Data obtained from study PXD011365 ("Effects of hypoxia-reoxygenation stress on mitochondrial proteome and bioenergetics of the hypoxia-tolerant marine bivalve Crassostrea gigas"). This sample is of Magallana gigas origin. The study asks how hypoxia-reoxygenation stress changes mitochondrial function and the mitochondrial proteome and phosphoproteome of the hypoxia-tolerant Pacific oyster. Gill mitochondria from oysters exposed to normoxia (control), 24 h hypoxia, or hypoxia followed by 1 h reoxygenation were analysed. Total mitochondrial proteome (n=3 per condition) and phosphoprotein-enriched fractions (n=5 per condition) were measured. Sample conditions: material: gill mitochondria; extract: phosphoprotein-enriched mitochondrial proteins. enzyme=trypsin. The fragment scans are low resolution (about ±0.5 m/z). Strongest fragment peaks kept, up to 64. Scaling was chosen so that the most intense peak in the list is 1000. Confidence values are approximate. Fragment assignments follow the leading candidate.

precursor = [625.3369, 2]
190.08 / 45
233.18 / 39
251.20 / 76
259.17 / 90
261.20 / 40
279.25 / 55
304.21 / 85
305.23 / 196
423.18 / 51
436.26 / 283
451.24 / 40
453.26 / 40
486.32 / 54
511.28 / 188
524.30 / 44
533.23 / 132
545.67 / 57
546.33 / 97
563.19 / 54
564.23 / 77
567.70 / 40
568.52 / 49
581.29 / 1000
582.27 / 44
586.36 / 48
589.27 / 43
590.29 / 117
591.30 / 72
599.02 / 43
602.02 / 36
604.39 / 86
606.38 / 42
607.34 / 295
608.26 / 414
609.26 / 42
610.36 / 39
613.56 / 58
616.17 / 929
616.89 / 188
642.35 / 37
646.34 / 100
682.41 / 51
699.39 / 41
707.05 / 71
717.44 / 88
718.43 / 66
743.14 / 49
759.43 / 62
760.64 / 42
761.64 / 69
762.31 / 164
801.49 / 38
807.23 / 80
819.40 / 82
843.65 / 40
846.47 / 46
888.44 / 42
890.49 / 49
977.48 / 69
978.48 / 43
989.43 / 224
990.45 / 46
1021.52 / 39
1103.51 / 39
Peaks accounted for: 533.23: y4, 646.34: y5 +L, 759.43: y6 +L, 888.44: y7 +E, 989.43: y8 +T, 261.20: b2 +IF, 604.39: b5 +TEL, 717.44: b6 +L, 846.47: b7 +E, 1103.51: b9 +EQ, 586.36: b5-H2O, 699.39: b6-H2O, 233.18: a2, 616.17: precursor-H2O 2+, 990.45: y8 13C
Call: IFTELLEEQK 99%
Modified residues: none
Calculated mass: 1248.6602 Da
Bond coverage: 7 of 9
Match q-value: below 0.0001
Neutral mass: 1248.659 Da
Stretches of unproven order: I1-F2, E8-Q9